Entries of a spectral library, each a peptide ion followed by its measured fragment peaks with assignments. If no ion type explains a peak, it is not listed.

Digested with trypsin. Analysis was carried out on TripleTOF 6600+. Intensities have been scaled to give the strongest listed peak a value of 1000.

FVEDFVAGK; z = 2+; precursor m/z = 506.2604
120.08 326 imm. F;
129.10 52 y1-H2O;
204.13 31 y2;
219.15 520 a2;
247.14 189 b2;
275.17 62 y3;
376.18 21 b3;
521.31 21 y5;
636.34 144 y6;
638.28 31 b5;
765.38 1000 y7;
864.45 73 y8
Probability: 0.99

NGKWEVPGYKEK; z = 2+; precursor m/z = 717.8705
159.09 118 imm. W;
283.14 118 b3-NH3;
404.25 118 y3;
567.32 118 y4;
721.39 1000 y6;
949.50 294 y8;
1117.56 59 y9-H2O;
1135.58 471 y9;
1320.70 176 y11
Probability: 0.99

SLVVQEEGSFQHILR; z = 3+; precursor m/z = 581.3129
120.08 81 imm. F;
171.15 140 internal-VV-CO;
173.13 1000 a2;
175.12 103 y1;
199.14 96 internal-VV;
201.12 995 b2;
228.13 175 internal-VQ;
282.18 44 b3-H2O;
288.21 74 y2;
300.19 805 b3;
327.20 74 internal-VVQ;
371.27 52 a4;
399.26 86 b4;
401.29 59 y3;
456.24 59 internal-VVQE;
479.26 45 y8^2;
538.34 172 y4;
663.33 298 y11-H2O^2;
663.83 753 y11-NH3^2;
666.40 147 y5;
713.37 32 y12-NH3^2;
762.89 52 y13-NH3^2;
813.47 133 y6;
900.50 89 y7;
957.52 244 y8;
1068.56 71 y9-H2O;
1086.57 103 y9;
1197.59 192 y10-H2O;
1215.61 326 y10;
1343.67 579 y11;
1424.73 52 y12-H2O;
1442.74 991 y12;
1541.81 870 y13
Probability: 0.99

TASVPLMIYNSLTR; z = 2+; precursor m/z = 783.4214
136.07 151 imm. Y;
173.09 181 b2;
201.12 60 internal-SL;
242.12 181 b3-H2O;
260.12 121 b3;
276.16 90 y2;
341.18 271 b4-H2O;
342.18 60 internal-PLM;
551.32 60 b6-H2O;
569.33 60 b6;
604.33 302 y10^2;
753.38 151 y6;
866.47 121 y7;
997.52 211 y8;
1207.66 1000 y10;
1393.75 90 y12
Probability: 0.99